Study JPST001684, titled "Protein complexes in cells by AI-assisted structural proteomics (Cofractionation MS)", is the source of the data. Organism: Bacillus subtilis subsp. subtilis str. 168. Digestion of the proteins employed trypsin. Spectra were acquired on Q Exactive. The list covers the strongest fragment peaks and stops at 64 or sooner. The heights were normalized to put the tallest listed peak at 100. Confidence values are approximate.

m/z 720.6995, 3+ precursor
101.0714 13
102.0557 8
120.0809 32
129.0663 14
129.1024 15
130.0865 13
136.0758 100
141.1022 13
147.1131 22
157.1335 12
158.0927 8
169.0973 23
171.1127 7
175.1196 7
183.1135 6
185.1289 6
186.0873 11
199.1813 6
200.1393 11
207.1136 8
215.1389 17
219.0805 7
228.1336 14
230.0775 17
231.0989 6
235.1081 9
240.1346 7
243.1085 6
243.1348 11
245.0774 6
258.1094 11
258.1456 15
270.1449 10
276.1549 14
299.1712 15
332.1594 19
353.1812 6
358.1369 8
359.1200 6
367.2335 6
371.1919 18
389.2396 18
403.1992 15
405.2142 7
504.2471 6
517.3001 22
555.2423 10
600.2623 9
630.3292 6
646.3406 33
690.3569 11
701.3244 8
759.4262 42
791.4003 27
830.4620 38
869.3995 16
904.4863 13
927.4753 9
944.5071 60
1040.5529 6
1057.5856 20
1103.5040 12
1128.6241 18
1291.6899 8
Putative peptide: no peptide assigned
Neutral mass: 2159.077 Da